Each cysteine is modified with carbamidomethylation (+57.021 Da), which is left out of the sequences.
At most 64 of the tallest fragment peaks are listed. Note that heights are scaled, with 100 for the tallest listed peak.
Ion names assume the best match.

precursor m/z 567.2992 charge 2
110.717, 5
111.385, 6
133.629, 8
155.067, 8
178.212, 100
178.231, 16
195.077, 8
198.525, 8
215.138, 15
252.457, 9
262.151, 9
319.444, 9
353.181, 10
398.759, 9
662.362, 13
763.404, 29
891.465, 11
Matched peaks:
- y2 +SR, 262.151
- y5 +SAK[+114.0429], 662.362
- y6 +T, 763.404
- y7 +Q, 891.465
- b3-H2O, 353.181
- a2, 215.138
Ranking:
#1 EIQTSAK[+114.0429]SR 0.99
Formula: C45H80N16O18
Calculated monoisotopic mass: 1132.5836 Da
Mass error: +0.2 ppm
Share of listed intensity explained: 32%
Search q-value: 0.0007
Protein's organism: Homo sapiens
Observed mass: 1132.584 Da
Stretches of unproven order: E1-I2, S5-K7, S8-R9

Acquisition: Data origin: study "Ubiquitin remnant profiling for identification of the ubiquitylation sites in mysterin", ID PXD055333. The sample derives from Homo sapiens. Sample conditions: strain: HEK293T; material: cells; extract: K-ε-GG ubiquitin remnant peptide enrichment. Peptides were generated by digestion with trypsin. Data were collected with HCD fragmentation on Orbitrap Fusion Lumos.